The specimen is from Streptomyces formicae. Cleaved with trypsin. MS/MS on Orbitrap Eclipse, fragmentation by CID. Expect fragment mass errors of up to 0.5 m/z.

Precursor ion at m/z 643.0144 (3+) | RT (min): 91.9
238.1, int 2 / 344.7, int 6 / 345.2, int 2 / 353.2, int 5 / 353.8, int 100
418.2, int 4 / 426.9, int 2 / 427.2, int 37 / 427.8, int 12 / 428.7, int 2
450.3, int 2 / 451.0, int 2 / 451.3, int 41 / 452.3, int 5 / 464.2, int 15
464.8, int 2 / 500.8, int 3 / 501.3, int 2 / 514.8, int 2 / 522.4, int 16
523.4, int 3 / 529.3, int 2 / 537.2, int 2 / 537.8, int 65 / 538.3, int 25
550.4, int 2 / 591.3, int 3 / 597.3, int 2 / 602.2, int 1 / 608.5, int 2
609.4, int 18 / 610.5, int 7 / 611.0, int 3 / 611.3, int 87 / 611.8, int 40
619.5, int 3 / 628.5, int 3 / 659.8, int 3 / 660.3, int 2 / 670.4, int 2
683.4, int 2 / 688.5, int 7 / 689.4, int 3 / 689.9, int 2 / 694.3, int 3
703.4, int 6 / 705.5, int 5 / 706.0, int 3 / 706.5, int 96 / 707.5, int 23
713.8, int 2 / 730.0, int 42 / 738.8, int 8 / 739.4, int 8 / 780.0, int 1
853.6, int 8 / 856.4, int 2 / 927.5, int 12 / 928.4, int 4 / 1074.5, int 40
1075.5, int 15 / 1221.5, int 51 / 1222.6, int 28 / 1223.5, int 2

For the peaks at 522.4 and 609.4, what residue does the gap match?
Subtraction gives 87.0, which matches the residue mass of serine (S) (87.0).

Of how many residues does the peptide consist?
12 amino acid residues.

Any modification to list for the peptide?
Yep: a TMTpro tag on the N-terminus and a TMTpro tag on K12.

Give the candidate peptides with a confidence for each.
1. (tmtpro)-TFGMDAFFPSAK(tmtpro) | firm

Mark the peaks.
y(4)(2+) at 353.8, y(5)(2+) at 427.2, y(1) at 451.3, y(1) isotope at 452.3, b(6)(2+) at 464.2, y(6)(2+) at 500.8, y(2) at 522.4, y(2) isotope at 523.4, b(7)(2+) at 537.8, y(3)-H2O at 591.3, y(3) at 609.4, b(8)(2+) at 611.3, b(10)-H2O(2+) at 694.3, b(10)(2+) at 703.4, y(4) at 706.5, y(4) isotope at 707.5, b(11)-H2O(2+) at 730.0, b(11)(2+) at 738.8, y(5) at 853.6, b(5) at 856.4, b(6) at 927.5, b(6) isotope at 928.4, b(7) at 1074.5, b(7) isotope at 1075.5, b(8) at 1221.5, b(8) isotope at 1222.6

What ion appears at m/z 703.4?
m/z 703.4, ion b(10)(2+), the first 10 residues (TFGMDAFFPS), charge 2+.

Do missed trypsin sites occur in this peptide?
No, none.